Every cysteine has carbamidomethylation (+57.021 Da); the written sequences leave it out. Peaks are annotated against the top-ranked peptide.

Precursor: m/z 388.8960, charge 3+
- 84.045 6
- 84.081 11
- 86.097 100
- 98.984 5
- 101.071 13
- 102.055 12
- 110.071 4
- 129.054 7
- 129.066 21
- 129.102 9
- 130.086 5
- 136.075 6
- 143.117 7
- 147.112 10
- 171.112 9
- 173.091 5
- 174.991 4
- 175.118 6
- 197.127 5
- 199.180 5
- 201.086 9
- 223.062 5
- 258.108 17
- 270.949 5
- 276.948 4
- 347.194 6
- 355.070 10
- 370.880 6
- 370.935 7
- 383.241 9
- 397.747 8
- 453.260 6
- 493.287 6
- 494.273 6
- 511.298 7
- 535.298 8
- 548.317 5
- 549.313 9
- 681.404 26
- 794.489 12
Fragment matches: 147.112 (y1 +K), 383.241 (y3 +HV), 511.298 (y4 +Q), 681.404 (y6 +GI), 794.489 (y7 +L), 397.747 (y7++), 171.112 (b2 +LG), 129.102 (y1-H2O), 130.086 (y1-NH3), 493.287 (y4-H2O), 494.273 (y4-NH3), 453.260 (y8-H2O++), 143.117 (a2), 129.066 (int. GA), 173.091 (int. AE-CO), 201.086 (int. AE), 258.108 (int. GAE), 84.045 (imm(E-H2O)), 84.081 (imm(K-NH3)), 86.097 (imm(L/I)), 101.071 (imm(Q)), 102.055 (imm(E)), 110.071 (imm(H))
Candidate: LGAELGIQHVK, secure
Modifications: none | Formula: C52H89N15O15 | Monoisotopic mass: 1163.6663 Da | Share of listed intensity explained: 75% | Cleavages seen: 6 of 10 | Source protein: UDP-N-acetylmuramoylalanine--D-glutamate ligase (murD, A0ABM5LW72) | Protein positions: 389-399 | Residues whose order the peaks leave open: L1-G2, A3-E4, G6-I7, H9-V10

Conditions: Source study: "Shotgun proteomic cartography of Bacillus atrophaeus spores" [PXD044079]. The sample comes from Bacillus atrophaeus ATCC 9372. Conditions of this sample: strain: ATCC 9372; material: spores; extract: SDS-PAGE single band, trypsin digest. Proteolysis was carried out with trypsin. What were the spectra measured on? Q Exactive HF.